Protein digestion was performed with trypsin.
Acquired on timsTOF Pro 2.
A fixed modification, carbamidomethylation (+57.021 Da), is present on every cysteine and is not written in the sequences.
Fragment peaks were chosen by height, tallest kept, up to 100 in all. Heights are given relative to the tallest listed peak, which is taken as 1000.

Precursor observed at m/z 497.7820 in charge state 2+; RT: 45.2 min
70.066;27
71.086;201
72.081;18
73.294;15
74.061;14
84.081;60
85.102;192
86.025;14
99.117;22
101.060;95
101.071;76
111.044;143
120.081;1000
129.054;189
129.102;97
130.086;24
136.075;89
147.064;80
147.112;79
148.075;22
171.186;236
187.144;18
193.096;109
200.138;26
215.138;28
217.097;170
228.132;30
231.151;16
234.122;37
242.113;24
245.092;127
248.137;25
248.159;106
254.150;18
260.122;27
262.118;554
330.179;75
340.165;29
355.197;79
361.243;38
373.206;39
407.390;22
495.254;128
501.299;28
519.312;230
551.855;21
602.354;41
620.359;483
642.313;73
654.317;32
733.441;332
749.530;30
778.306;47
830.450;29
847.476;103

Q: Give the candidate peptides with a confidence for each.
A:
#1 FNITGTLTK	99%

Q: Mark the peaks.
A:
147.112  y1
248.159  y2
361.243  y3
519.312  y5
620.359  y6
733.441  y7
262.118  b2
129.102  y1-H2O
130.086  y1-NH3
501.299  y5-H2O
602.354  y6-H2O
245.092  b2-NH3
234.122  a2
187.144  int. IT-CO
200.138  int. NI-CO
215.138  int. IT
228.132  int. NI
242.113  int. TGT-H2O
260.122  int. TGT
373.206  int. ITGT
74.061  immonium T
84.081  immonium K-NH3
120.081  immonium F

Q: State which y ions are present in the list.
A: y1, y2, y3, y5, y6 and y7.

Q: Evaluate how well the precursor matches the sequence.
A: Against the calculated m/z of 497.7820, the error is 0.0 ppm.